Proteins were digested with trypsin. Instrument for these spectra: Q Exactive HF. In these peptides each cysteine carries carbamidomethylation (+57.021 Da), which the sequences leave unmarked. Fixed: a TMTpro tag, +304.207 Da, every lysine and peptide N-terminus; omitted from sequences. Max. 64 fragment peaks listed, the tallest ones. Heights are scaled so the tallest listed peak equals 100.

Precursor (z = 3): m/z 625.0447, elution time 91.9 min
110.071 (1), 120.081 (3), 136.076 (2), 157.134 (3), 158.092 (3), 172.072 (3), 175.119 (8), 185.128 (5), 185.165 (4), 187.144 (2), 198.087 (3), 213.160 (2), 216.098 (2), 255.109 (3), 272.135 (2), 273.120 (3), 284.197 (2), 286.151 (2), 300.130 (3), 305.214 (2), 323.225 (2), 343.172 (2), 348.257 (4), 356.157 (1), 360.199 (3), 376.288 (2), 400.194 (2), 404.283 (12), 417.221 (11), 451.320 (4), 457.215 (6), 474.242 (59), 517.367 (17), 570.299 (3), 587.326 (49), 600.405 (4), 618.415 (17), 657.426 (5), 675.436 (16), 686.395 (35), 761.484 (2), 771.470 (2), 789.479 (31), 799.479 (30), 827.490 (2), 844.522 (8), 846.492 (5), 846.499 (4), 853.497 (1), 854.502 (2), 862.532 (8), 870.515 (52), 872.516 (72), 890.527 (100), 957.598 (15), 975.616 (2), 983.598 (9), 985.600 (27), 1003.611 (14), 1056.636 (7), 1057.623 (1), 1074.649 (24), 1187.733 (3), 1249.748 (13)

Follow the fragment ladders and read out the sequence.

Precursor at m/z 625.0447 and 3+, hence neutral mass 1872.112 Da.

y ladder, read from the C-terminal end, beginning with water plus a proton (19.018):
y1 175.119: +156.101 = R
y? 360.199: +185.080 = possibly A + N, or G + Q (order not shown)
y? 417.221: +57.022 = G
y? 474.242: +57.021 = G
y? 587.326: +113.084 = L/I
y? 686.395: +99.069 = V
y? 799.479: +113.084 = L/I
y? 870.515: +71.036 = A
y? 983.598: +113.083 = L/I
From the last y ion to the intact peptide (MH+): 889.52 = an unread stretch

b-ion series, N-terminus onward, starting at 1.007 (a proton):
b1 404.283: +403.276 = V with the terminal +304.21
b2 517.367: +113.084 = L/I
b3 618.415: +101.048 = T
b4 675.436: +57.021 = G
b5 789.479: +114.043 = N
b6 890.527: +101.048 = T
b7 1003.611: +113.084 = L/I
b8 1074.649: +71.038 = A
b9 1187.733: +113.084 = L/I

Result: VLTGNTLALVLGG<gap 185.080>R, incomplete where a mass is shown. Any L could be I.

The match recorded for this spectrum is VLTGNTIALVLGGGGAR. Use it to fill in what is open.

185.080 = GGA (calculated 185.080)
Its calculated mass is 1872.112 Da, and the precursor gives 1872.112.

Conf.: 0.99
Ion assignments: 890.527 b6, 872.516 b6-18, 474.242 y6, 870.515 y10, 587.326 y7, 686.395 y8, 789.479 b5, 799.479 y9, 985.600 b7-18, 1074.649 b8, 517.367 b2, 618.415 b3, 675.436 b4, 1003.611 b7, 404.283 b1, 417.221 y5, 983.598 y11, 862.532 a6, 175.119 y1, 1056.636 b8-18, 457.215 y6-17, 657.426 b4-18, 185.128 internal IA, 600.405 b3-18, 185.165 internal LV-28, 158.092 y1-17, 255.109 internal TGN-18, 157.134 internal IA-28, 1187.733 b9, 198.087 internal NT-18, 570.299 y7-17, 273.120 internal TGN, 360.199 y4, 172.072 internal GN, 343.172 y4-17, 305.214 tag ion, 975.616 a7, 400.194 y5-17, 284.197 internal ALV, 213.160 internal LV, 761.484 a5, 376.288 a1, 771.470 b5-18, 286.151 y3-17, 216.098 internal NT, 1057.623 b8-17, 853.497 y10-17